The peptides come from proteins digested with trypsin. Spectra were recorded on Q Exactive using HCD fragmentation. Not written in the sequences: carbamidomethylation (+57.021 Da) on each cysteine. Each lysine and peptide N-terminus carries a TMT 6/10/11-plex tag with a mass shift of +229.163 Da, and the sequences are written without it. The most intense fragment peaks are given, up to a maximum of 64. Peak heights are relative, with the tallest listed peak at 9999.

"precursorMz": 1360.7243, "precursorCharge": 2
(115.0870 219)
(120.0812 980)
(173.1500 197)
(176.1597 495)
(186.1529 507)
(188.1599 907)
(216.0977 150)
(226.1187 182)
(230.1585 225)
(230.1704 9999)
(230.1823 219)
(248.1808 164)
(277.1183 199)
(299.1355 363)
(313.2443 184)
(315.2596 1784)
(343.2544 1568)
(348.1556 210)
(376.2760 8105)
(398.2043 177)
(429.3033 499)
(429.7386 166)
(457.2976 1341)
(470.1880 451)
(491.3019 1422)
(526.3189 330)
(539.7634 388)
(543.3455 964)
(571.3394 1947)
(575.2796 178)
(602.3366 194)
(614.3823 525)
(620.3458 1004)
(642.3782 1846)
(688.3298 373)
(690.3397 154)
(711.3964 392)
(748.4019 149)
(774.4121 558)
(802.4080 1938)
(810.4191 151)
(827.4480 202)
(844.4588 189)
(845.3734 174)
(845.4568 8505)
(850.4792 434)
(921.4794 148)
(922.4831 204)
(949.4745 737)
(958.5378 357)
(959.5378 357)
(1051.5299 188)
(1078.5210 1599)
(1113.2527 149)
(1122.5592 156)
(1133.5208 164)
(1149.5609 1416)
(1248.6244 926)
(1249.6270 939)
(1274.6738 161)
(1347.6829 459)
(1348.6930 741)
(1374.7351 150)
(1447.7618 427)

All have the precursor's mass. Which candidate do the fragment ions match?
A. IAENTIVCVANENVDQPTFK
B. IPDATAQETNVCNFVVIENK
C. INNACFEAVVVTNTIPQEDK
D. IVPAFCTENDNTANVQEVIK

C, i.e. INNACFEAVVVTNTIPQEDK.

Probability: 0.99
Ions assigned: imm(F) (120.08), int TN (216.10), int PQ (226.12), whole tag (230.17), int FE (277.12), a1 (315.26), b1 (343.25), int FEA (348.16), y1 (376.28), a2 (429.30), b2 (457.30), int PQED (470.19), y2 (491.30), a3 (543.35), b3 (571.34), y3-H2O (602.34), a4 (614.38), y3 (620.35), b4 (642.38), y4 (748.40), a5 (774.41), b5 (802.41), y5-H2O (827.45), y5 (845.46), a6 (921.48), b6 (949.47), y6 (958.54), y6 iso1 (959.54), b7 (1078.52), b8 (1149.56), b9 (1248.62), b9 iso1 (1249.63), y9 (1274.67), b10 (1347.68), b10 iso1 (1348.69)